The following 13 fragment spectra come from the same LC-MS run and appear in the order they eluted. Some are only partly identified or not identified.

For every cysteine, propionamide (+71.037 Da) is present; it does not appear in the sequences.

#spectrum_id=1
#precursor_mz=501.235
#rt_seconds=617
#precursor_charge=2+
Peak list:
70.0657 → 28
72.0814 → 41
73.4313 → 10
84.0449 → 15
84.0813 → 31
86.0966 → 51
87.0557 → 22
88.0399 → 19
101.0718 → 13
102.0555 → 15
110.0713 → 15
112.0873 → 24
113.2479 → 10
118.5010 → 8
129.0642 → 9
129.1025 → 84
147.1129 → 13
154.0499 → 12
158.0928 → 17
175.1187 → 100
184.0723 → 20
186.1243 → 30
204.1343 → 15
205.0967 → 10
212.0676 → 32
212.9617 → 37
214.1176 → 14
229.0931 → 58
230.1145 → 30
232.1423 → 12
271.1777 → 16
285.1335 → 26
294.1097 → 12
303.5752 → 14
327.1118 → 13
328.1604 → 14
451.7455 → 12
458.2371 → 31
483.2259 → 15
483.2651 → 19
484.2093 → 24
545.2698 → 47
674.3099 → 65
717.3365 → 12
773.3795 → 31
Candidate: NNVESPEGR (0.99)
Explained peaks: {"y1": 175.1187, "y6": 674.3099, "b2": 229.0931, "y5": 545.2698, "immonium V": 72.0814, "b2-NH3": 212.0676, "y4": 458.2371, "y7": 773.3795, "int(NV-CO)": 186.1243, "immonium P": 70.0657, "immonium R-NH3": 112.0873, "a1": 87.0557, "y1-NH3": 158.0928, "immonium E": 102.0555, "immonium E-H2O": 84.0449, "int(NV)": 214.1176, "b3": 328.1604, "y2": 232.1423}

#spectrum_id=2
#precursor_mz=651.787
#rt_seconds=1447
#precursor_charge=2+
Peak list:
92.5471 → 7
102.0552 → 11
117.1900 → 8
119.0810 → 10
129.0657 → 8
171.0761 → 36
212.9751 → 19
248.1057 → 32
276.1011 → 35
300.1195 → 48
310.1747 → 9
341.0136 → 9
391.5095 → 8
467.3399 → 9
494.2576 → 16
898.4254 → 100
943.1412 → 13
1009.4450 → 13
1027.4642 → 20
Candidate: TCEPGYSPSYK (0.90)
Explained peaks: {"y8": 898.4254, "b2": 276.1011, "a2": 248.1057, "y9": 1027.4642, "y4": 494.2576, "immonium E": 102.0552, "y2": 310.1747}

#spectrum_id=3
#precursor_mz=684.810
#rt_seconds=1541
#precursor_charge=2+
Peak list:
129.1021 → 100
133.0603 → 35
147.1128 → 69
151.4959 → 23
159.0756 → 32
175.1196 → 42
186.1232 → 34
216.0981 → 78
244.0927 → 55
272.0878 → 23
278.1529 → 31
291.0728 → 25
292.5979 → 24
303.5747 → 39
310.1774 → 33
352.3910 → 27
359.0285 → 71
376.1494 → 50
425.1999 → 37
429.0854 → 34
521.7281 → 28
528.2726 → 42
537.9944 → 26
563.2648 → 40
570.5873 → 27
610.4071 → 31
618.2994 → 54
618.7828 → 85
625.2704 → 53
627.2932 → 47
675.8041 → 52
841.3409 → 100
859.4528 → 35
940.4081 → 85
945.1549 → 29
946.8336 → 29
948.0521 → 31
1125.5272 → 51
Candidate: DQGKVTDMESMK (0.99)
Explained peaks: {"y1-H2O": 129.1021, "y7": 841.3409, "y8": 940.4081, "y11-NH3++": 618.7828, "a2": 216.0981, "y1": 147.1128, "b2": 244.0927, "y5": 625.2704, "parent-H2O++": 675.8041, "y10": 1125.5272, "y11++": 627.2932, "b5": 528.2726, "y10++": 563.2648, "int(GK)": 186.1232, "y2": 278.1529}

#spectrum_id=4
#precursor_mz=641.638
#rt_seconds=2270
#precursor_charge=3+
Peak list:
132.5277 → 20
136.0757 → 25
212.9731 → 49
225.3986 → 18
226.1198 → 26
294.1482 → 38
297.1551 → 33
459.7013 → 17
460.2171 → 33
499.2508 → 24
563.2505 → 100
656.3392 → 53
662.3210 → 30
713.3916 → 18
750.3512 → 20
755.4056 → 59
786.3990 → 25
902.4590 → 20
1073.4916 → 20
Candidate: YPQAPVVM[+15.9949]GNTSVGPDM[+15.9949]K (0.90)
Explained peaks: {"y5": 563.2505, "b7": 755.4056, "b6": 656.3392, "y2": 294.1482, "b4": 460.2171, "int(PQA)": 297.1551, "y6": 662.3210, "int(PQ)": 226.1198, "immonium Y": 136.0757, "y8-CH4SO": 786.3990, "y5-CH4SO": 499.2508, "b10": 1073.4916, "b8": 902.4590}

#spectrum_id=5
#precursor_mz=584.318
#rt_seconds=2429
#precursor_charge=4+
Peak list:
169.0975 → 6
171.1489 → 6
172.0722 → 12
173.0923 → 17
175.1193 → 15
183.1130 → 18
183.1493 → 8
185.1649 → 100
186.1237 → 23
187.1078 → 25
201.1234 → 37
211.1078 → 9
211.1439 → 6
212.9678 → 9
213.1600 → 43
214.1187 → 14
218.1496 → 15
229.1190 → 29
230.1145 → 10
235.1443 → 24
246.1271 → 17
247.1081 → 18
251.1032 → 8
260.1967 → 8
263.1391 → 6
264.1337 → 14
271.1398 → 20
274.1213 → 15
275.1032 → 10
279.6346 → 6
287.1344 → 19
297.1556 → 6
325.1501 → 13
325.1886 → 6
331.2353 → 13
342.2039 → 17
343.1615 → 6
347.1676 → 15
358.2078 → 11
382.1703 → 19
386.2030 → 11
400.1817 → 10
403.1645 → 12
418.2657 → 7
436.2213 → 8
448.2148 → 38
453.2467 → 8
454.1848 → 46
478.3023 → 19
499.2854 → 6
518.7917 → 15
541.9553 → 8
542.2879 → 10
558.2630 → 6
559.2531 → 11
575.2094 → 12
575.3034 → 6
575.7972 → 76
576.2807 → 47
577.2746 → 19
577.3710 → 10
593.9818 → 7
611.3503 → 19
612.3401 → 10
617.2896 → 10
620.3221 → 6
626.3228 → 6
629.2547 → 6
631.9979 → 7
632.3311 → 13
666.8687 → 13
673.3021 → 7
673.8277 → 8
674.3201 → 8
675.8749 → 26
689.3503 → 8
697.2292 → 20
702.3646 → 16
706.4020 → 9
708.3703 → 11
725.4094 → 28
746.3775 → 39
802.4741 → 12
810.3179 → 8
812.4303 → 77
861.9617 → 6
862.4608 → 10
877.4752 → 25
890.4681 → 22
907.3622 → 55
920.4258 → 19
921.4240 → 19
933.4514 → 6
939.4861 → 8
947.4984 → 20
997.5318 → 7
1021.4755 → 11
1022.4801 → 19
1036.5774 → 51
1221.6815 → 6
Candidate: IVEVNGVCVEGKPHGEVVSAIK (0.99)
Explained peaks: {"a2": 185.1649, "y15++": 812.4303, "y10": 1036.5774, "b2": 213.1600, "y4-NH3++": 201.1234, "y14++": 725.4094, "y13++": 675.8749, "y17++": 890.4681, "y18++": 947.4984, "int(VNG)": 271.1398, "y12++": 611.3503, "b3": 342.2039, "y10++": 518.7917, "y18+++ 13C": 632.3311, "int(EVN-H2O)": 325.1501, "y3": 331.2353, "y13-H2O++": 666.8687, "y8": 802.4741, "int(CVE)": 403.1645, "int(EVNG)": 400.1817, "b6": 612.3401, "y16++ 13C": 862.4608, "y15+++ 13C": 542.2879, "y2": 260.1967, "b13-H2O++": 689.3503, "y15+++": 541.9553, "y4": 418.2657, "y18+++": 631.9979, "y17+++": 593.9818, "int(EVN)": 343.1615, "y12": 1221.6815, "y16++": 861.9617}
Further peaks fit a co-eluting peptide: TANVLTQTCGLQTGDR/3 at m/z 583.63, with b2 173.0923, y1 175.1193, b3 287.1344, y3 347.1676, b4 386.2030, y4 448.2148, b5 499.2854, y7 746.3775, y8 920.4258, y9 1021.4755

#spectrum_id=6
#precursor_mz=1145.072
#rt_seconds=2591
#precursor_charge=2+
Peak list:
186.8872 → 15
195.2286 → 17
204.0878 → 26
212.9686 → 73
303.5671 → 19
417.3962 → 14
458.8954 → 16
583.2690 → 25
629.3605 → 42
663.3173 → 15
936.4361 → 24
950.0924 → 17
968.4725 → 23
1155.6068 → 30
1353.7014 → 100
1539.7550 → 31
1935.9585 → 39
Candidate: GPQAPAVEGEPTPDVSGAPVASAGK (0.60)
Explained peaks: {"y15": 1353.7014, "y7": 629.3605, "y21": 1935.9585, "y17": 1539.7550, "y13": 1155.6068, "int(PAVEGE)": 583.2690, "b10": 936.4361, "y21++": 968.4725}

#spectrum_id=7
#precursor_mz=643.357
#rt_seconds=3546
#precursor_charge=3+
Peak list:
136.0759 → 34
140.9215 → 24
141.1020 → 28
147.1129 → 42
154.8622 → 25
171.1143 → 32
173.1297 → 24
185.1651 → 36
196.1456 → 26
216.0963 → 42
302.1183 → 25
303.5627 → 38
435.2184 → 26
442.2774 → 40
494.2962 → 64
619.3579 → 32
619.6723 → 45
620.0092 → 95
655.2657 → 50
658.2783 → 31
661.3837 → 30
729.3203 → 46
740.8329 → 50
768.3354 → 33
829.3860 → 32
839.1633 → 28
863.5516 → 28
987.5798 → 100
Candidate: APGM[+15.9949]DQLVLPTKLLSSNK (0.90)
Explained peaks: {"y9": 987.5798, "y17+++ 13C": 620.0092, "y9++": 494.2962, "b7": 729.3203, "y17+++": 619.6723, "y1": 147.1129, "y6": 661.3837, "a2": 141.1020, "y4": 435.2184, "int(PGM[+15.9949])": 302.1183}

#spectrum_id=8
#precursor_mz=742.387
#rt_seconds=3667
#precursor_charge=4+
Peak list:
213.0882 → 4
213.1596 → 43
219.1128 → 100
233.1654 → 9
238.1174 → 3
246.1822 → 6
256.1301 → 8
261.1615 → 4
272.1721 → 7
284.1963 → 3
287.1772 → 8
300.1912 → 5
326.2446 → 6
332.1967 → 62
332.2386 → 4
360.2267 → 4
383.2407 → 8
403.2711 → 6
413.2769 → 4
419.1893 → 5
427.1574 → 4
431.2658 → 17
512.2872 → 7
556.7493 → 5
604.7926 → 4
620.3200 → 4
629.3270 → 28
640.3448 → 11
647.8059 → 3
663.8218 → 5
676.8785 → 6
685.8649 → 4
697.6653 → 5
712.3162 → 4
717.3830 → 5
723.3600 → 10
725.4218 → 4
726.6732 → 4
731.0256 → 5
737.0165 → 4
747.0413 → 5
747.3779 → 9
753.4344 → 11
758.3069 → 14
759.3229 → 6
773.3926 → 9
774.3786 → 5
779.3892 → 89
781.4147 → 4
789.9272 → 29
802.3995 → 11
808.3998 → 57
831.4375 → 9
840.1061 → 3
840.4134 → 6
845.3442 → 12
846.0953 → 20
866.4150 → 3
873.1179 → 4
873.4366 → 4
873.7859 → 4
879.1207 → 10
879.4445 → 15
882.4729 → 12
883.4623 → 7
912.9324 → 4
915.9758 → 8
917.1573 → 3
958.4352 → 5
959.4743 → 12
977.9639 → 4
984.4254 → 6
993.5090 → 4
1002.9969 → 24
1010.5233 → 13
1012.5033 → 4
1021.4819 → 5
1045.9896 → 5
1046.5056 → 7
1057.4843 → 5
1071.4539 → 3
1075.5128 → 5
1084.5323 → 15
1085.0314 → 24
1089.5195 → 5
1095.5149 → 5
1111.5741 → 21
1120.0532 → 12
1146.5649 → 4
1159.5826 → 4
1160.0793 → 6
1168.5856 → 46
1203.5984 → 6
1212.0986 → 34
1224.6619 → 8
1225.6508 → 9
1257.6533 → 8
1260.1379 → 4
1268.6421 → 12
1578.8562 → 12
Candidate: AFIVLSPAYSSHDPEKLTQELQEHVK (0.99)
Explained peaks: {"b2": 219.1128, "y20+++": 779.3892, "b3": 332.1967, "y21+++": 808.3998, "y20++": 1168.5856, "int(IV)": 213.1596, "y21++": 1212.0986, "y13++": 789.9272, "y18++ 13C": 1085.0314, "y17++": 1002.9969, "y9": 1111.5741, "y22+++": 846.0953, "b4": 431.2658, "y18++": 1084.5323, "y8": 1010.5233, "y22++": 1268.6421, "y13": 1578.8562, "y16++": 959.4743, "y19++": 1120.0532, "y7": 882.4729, "y6": 753.4344, "y5": 640.3448, "y18+++": 723.3600, "y23+++": 879.1207, "int(FI-CO)": 233.1654, "y19+++ 13C": 747.3779, "y10": 1224.6619, "y3": 383.2407, "int(SPA)": 256.1301, "y15++": 915.9758, "y4": 512.2872, "a4": 403.2711, "y2": 246.1822, "y20-NH3++": 1160.0793, "int(IVL)": 326.2446, "y21-NH3++": 1203.5984, "y11++": 676.8785, "int(VLS)": 300.1912, "y19+++": 747.0413, "int(IVLS)": 413.2769, "y8-NH3": 993.5090, "int(FI)": 261.1615, "y13-NH3++": 781.4147, "y20-H2O++": 1159.5826, "int(FIV)": 360.2267, "int(DP)": 213.0882, "y22-NH3++": 1260.1379, "int(SSHD)": 427.1574, "int(SPA-H2O)": 238.1174}

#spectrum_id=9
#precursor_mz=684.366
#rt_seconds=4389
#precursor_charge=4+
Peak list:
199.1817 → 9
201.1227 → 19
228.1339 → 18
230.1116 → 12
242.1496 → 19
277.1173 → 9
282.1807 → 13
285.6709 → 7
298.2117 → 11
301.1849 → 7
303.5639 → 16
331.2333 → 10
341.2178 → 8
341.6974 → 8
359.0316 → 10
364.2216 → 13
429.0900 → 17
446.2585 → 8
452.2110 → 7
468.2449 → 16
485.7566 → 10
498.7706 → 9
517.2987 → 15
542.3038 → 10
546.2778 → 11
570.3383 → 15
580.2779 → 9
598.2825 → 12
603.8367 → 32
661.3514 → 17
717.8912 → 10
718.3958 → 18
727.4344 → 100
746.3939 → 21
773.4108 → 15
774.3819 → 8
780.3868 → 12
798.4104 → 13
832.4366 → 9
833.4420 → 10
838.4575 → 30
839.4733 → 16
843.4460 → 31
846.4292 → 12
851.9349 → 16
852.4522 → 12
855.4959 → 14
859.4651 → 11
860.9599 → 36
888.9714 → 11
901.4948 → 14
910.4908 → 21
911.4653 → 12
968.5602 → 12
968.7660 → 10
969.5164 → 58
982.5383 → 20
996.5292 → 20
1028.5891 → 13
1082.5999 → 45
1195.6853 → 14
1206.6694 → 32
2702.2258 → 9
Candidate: ISVGAETASVVGTQLDPIHLSIFSHR (0.90)
Explained peaks: {"y15++": 860.9599, "y10++": 603.8367, "y10": 1206.6694, "y6": 746.3939, "y16++": 910.4908, "y8": 996.5292, "b2": 201.1227, "int(VGA)": 228.1339, "y12++ 13C": 718.3958, "y11++": 661.3514, "y13-NH3++": 773.4108, "y16-H2O++": 901.4948, "b9-H2O": 798.4104, "b3-H2O": 282.1807, "y15-NH3++": 852.4522, "y4": 546.2778, "y7": 859.4651, "y12++": 717.8912, "y14++": 832.4366, "y8++": 498.7706}
Further peaks fit a co-eluting peptide: KGPNVVGPYGLLQPIADAIK/3 at m/z 684.06, with y3 331.2333, y4 446.2585, y5 517.2987, y7 727.4344, y8 855.4959, b10 969.5164, b11 1082.5999, b12 1195.6853

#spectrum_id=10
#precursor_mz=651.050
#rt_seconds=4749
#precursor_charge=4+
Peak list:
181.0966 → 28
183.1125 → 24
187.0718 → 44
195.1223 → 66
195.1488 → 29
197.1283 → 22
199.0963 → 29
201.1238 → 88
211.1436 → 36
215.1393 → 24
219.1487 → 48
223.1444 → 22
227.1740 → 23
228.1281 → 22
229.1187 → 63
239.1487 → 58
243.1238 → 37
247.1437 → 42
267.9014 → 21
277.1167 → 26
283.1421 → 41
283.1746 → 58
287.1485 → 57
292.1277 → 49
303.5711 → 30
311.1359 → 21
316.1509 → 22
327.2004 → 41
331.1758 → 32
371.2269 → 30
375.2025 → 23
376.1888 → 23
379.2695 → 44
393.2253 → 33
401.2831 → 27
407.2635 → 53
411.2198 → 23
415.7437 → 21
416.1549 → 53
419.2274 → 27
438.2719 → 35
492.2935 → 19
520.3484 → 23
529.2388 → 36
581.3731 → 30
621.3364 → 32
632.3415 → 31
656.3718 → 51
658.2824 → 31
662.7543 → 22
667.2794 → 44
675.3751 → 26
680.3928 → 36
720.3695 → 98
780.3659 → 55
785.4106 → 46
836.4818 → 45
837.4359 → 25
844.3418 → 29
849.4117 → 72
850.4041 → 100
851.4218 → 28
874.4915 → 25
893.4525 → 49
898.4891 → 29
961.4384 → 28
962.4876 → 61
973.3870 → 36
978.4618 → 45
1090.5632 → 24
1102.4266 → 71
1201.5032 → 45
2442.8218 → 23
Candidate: DYHIEEGEEVFYQLEGDM[+15.9949]LLR (0.99)
Explained peaks: {"y6": 720.3695, "y7": 849.4117, "b9": 1102.4266, "y8": 962.4876, "b3": 416.1549, "y6-CH4SO": 656.3718, "y7-CH4SO": 785.4106, "b10": 1201.5032, "b8": 973.3870, "b4": 529.2388, "b5": 658.2824, "b7": 844.3418, "y3": 401.2831, "y9": 1090.5632}

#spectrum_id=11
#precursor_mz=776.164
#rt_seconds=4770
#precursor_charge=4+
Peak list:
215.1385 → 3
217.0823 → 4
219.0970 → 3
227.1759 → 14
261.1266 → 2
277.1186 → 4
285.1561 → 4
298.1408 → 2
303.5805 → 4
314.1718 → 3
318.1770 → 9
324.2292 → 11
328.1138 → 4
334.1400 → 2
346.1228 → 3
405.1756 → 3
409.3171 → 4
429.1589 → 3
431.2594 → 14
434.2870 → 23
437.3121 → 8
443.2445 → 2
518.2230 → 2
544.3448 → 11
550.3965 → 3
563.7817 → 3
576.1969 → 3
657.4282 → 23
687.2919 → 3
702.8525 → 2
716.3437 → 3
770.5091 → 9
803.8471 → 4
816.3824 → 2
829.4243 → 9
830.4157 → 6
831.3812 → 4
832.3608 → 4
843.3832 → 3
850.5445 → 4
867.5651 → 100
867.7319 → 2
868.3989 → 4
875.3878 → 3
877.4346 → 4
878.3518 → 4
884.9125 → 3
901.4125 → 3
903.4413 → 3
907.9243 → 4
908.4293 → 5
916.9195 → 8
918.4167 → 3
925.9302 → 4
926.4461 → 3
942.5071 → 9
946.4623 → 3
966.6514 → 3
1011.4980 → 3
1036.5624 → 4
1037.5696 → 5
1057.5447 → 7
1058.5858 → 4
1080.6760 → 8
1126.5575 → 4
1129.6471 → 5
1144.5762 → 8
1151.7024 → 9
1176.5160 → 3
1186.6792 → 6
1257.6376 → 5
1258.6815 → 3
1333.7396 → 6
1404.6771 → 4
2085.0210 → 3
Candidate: LLESKEELDSLM[+15.9949]TDETVANVPILILGNK picked at isotope +1 (0.90)
Explained peaks: {"y8": 867.5651, "y8++": 434.2870, "y6": 657.4282, "b2": 227.1759, "y4": 431.2594, "y5": 544.3448, "int(PIL)": 324.2292, "y3": 318.1770, "y11": 1151.7024, "b7": 829.4243, "y7": 770.5091, "b8": 942.5071, "b16-H2O++": 916.9195, "int(PILI)": 437.3121, "b10": 1144.5762, "y10": 1080.6760, "b9": 1057.5447, "b11": 1257.6376, "b10-H2O": 1126.5575, "b12": 1404.6771, "y8-NH3": 850.5445, "int(VAN)": 285.1561, "int(TDE-H2O)": 328.1138, "b16++": 925.9302, "int(ES)": 217.0823, "y9": 966.6514, "int(TDE)": 346.1228, "b10-H2O++": 563.7817, "int(PILIL)": 550.3965, "int(LM[+15.9949])": 261.1266, "b4": 443.2445, "b12++": 702.8525}

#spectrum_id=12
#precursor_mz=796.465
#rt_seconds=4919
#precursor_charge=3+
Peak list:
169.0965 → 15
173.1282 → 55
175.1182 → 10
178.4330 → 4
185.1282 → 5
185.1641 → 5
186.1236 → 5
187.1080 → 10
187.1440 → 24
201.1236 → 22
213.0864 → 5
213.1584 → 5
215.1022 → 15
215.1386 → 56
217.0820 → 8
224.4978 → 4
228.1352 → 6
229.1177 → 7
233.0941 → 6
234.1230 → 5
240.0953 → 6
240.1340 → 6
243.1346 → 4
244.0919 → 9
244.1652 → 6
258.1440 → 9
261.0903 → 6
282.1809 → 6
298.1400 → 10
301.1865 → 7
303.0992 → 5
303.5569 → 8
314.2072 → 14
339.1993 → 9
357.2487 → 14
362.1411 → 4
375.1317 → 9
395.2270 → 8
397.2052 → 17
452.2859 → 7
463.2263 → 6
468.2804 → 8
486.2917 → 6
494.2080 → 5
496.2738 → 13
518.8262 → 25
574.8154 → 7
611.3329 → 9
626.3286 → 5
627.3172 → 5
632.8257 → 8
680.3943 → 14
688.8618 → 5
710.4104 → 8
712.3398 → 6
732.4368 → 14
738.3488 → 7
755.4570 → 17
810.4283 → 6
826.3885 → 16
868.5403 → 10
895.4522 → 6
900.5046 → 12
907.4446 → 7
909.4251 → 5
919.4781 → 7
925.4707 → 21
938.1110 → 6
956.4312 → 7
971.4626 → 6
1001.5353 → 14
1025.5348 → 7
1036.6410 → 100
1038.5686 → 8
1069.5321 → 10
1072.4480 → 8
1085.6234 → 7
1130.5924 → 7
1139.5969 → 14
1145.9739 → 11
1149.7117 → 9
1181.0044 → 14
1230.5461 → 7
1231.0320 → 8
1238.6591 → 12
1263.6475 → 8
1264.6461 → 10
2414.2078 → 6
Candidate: TLVPAEVVSENVIPALGLVEPIK (0.99)
Explained peaks: {"y10": 1036.6410, "b2": 215.1386, "y10++": 518.8262, "a2": 187.1440, "int(VPAE)": 397.2052, "y7": 755.4570, "b11": 1139.5969, "y3": 357.2487, "b3": 314.2072, "int(PAEVV)": 496.2738, "b12": 1238.6591, "int(PAE)": 298.1400, "y8": 868.5403, "b6": 611.3329, "int(PALG)": 339.1993, "y11": 1149.7117, "b7": 710.4104, "y4-H2O": 468.2804, "b10": 1025.5348, "int(PALGL)": 452.2859, "int(IPA)": 282.1809, "y4": 486.2917}

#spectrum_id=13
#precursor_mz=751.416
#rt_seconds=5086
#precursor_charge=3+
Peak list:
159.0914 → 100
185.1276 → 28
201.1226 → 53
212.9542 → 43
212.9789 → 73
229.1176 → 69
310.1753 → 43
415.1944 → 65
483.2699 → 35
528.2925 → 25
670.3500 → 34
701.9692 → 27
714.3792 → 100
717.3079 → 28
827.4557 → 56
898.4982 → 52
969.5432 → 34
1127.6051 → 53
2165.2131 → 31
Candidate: VEWIAAVTIAAGTAAIGYLAYK (0.90)
Explained peaks: {"immonium W": 159.0914, "y6": 714.3792, "b2": 229.1176, "b3": 415.1944, "y7": 827.4557, "a2": 201.1226, "y11": 1127.6051, "y8": 898.4982, "y2": 310.1753, "b6": 670.3500, "y9": 969.5432, "int(IA)": 185.1276}

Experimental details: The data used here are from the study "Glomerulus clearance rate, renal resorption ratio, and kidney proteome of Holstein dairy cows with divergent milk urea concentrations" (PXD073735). In terms of species, the sample is from Bos taurus. Peptides were generated by digestion with trypsin. The instrument was Q Exactive HF.